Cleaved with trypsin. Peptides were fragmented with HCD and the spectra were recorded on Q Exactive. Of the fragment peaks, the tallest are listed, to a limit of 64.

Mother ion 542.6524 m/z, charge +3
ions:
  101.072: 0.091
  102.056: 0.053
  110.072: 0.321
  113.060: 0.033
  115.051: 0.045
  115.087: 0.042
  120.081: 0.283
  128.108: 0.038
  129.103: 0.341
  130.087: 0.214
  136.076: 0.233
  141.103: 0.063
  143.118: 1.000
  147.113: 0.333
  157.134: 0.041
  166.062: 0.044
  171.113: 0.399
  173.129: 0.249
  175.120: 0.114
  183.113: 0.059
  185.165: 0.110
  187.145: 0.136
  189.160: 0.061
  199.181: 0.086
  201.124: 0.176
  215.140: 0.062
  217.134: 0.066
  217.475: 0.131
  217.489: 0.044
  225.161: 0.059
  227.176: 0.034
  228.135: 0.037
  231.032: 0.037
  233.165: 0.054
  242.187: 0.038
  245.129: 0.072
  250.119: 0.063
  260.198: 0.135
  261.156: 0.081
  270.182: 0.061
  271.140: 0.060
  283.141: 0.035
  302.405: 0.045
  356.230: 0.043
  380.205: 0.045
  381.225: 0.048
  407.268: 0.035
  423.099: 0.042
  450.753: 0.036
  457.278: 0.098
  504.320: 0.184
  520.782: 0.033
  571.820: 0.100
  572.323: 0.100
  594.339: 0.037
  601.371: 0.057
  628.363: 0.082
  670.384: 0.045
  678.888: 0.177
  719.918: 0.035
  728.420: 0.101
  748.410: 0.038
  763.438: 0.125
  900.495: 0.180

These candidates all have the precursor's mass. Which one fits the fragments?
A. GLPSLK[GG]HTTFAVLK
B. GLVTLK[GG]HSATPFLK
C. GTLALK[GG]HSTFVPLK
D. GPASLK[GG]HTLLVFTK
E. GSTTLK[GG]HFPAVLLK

Answer: B

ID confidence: 99%
Assignments: 147.113 [y1]; 260.198 [y2]; 407.268 [y3]; 504.320 [y4]; 763.438 [y7]; 900.495 [y8]; 450.753 [y8++]; 571.820 [y9++]; 628.363 [y10++]; 678.888 [y11++]; 728.420 [y12++]; 171.113 [b2]; 270.182 [b3]; 129.103 [y1-H2O]; 130.087 [y1-NH3]; 143.118 [a2]; 242.187 [a3]; 173.129 [internal-VT-CO]; 183.113 [internal-VT-H2O]; 187.145 [internal-TL-CO]; 201.124 [internal-VT]; 215.140 [internal-TL]; 217.134 [internal-PF-CO]; 245.129 [internal-PF]; 356.230 [internal-LK[GG]]; 380.205 [internal-K[GG]H]; 457.278 [internal-TLK[GG]]; 594.339 [internal-TLK[GG]H]; 110.072 [Imm-H]; 120.081 [Imm-F]; 572.323 [y9++ M+1]